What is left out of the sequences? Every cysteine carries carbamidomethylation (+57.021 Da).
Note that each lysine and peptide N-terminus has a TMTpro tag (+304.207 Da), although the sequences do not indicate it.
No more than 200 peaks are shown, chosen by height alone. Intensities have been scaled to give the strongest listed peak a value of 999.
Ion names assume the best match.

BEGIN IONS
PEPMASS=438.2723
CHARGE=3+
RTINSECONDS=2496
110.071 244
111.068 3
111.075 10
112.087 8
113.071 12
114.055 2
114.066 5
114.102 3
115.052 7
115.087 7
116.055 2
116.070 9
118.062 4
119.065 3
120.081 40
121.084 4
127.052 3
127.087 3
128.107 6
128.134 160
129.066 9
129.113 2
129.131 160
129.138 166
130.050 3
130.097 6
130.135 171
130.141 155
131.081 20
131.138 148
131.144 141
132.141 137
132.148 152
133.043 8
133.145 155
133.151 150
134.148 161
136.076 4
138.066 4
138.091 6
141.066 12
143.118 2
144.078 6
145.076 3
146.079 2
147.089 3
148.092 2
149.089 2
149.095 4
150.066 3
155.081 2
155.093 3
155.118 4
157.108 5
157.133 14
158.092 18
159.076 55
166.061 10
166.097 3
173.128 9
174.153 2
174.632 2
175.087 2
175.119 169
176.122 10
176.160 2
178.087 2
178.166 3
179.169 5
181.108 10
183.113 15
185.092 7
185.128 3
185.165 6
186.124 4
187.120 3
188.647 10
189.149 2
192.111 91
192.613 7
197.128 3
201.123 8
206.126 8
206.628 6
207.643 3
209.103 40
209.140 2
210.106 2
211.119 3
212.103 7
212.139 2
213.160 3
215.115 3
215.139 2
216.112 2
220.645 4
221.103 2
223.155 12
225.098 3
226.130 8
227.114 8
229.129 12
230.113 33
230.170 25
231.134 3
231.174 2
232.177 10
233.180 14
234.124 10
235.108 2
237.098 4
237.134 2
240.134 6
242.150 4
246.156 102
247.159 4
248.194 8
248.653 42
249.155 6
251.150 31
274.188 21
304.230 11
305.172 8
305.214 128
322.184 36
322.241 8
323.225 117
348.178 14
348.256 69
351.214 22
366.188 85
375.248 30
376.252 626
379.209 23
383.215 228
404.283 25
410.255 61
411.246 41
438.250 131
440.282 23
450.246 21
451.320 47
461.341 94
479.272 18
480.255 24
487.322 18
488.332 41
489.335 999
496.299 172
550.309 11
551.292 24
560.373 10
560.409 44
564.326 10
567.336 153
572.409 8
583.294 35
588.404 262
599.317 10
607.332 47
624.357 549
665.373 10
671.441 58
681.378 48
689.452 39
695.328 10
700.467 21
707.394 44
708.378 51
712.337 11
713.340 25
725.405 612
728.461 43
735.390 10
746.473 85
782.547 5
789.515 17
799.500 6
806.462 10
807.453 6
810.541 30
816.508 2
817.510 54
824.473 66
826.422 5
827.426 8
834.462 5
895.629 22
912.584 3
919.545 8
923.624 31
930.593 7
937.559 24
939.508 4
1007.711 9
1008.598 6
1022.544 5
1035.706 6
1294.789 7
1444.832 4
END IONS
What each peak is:
m/z 175.119: y1+
m/z 246.156: y2+
m/z 383.215: y3+
m/z 192.111: y3++
m/z 496.299: y4+
m/z 248.653: y4++
m/z 567.336: y5+
m/z 624.357: y6+
m/z 725.405: y7+
m/z 824.473: y8+
m/z 937.559: y9+
m/z 376.252: b1+
m/z 489.335: b2+
m/z 588.404: b3+
m/z 689.452: b4+
m/z 746.473: b5+
m/z 817.510: b6+
m/z 930.593: b7+
m/z 157.108: y1-H2O+
m/z 158.092: y1-NH3+
m/z 229.129: y2-NH3+
m/z 366.188: y3-NH3+
m/z 479.272: y4-NH3+
m/z 550.309: y5-NH3+
m/z 607.332: y6-NH3+
m/z 707.394: y7-H2O+
m/z 708.378: y7-NH3+
m/z 806.462: y8-H2O+
m/z 807.453: y8-NH3+
m/z 919.545: y9-H2O+
m/z 671.441: b4-H2O+
m/z 728.461: b5-H2O+
m/z 799.500: b6-H2O+
m/z 912.584: b7-H2O+
m/z 348.256: a1+
m/z 461.341: a2+
m/z 560.409: a3+
m/z 789.515: a6+
m/z 129.066: internal-GA
m/z 131.081: internal-TG-CO
m/z 141.066: internal-TG-H2O
m/z 157.133: internal-AL-CO
m/z 159.076: internal-TG
m/z 173.128: internal-VT-CO
m/z 181.108: internal-HA-CO
m/z 183.113: internal-VT-H2O
m/z 185.128: internal-AL
m/z 185.165: internal-LV-CO
m/z 201.123: internal-VT
m/z 209.103: internal-HA
m/z 212.103: internal-TGA-H2O
m/z 213.160: internal-LV
m/z 223.155: internal-LH-CO
m/z 230.113: internal-TGA
m/z 242.150: internal-GAL
m/z 251.150: internal-LH
m/z 379.209: internal-GALH
m/z 110.071: imm(H)
m/z 112.087: imm(R-NH3)
m/z 129.113: imm(R)
m/z 305.214: tag ion
m/z 128.134: tag reporter
m/z 129.131: tag reporter
m/z 129.138: tag reporter
m/z 130.135: tag reporter
m/z 130.141: tag reporter
m/z 131.138: tag reporter
m/z 131.144: tag reporter
m/z 132.141: tag reporter
m/z 132.148: tag reporter
m/z 133.145: tag reporter
m/z 133.151: tag reporter
m/z 134.148: tag reporter
m/z 111.075: imm(H) iso1
m/z 176.122: y1+ iso1
m/z 192.613: y3++ iso1
m/z 210.106: internal-HA iso1
m/z 247.159: y2+ iso1
m/z 249.155: y4++ iso1
Assignment: ALVTGALHAR
Confidence: firm, 99%
Molecular formula: C52[13C]7H102N16[15N]2O15; Monoisotopic mass: 1311.7948 Da; Explained intensity: 84%; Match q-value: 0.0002; Organism: Rattus norvegicus; Order not shown by the fragments: none

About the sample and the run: Species sampled: Rattus norvegicus. Recorded for this sample: material: hippocampus; time: aged (70 weeks old at start); tmt mix: ethanol gavage and water gavage rats; fraction: 14. Digestion protease: trypsin. Measurements were performed with Q Exactive HF as the instrument.